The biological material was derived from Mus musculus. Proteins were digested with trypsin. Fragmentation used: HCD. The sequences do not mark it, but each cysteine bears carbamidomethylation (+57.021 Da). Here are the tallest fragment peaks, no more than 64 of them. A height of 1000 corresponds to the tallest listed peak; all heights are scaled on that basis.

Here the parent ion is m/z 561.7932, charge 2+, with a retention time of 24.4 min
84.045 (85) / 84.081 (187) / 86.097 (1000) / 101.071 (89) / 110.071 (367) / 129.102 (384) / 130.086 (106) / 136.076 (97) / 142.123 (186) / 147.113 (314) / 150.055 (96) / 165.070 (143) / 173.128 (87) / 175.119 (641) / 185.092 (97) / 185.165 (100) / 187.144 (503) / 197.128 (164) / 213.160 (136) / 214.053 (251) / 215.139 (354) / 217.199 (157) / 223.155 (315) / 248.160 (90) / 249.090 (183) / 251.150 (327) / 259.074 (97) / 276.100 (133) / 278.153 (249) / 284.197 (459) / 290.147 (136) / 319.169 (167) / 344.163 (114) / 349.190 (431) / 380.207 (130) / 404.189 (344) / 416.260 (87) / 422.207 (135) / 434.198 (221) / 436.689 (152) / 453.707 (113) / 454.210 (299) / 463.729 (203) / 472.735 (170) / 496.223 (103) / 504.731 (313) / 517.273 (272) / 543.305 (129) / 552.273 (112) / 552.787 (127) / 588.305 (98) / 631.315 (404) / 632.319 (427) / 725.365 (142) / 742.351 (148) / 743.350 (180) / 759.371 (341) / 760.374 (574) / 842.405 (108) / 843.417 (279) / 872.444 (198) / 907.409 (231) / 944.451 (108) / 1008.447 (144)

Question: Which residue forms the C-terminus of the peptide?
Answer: R, that is, arginine.

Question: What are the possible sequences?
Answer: HLFHGDVAAR (very high)

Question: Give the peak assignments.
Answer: 175.119 [y1+]; 416.260 [y4+]; 588.305 [y6+]; 725.365 [y7+]; 872.444 [y8+]; 251.150 [b2+]; 380.207 [b3-H2O+]; 517.273 [b4-H2O+]; 223.155 [a2+]; 552.787 [precursor-H2O++]; 86.097 [immonium L/I]; 110.071 [immonium H]

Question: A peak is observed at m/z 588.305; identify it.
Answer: The peak at m/z 588.305 comes from y6+, that is, the last 6 residues (GDVAAR), charge 1+.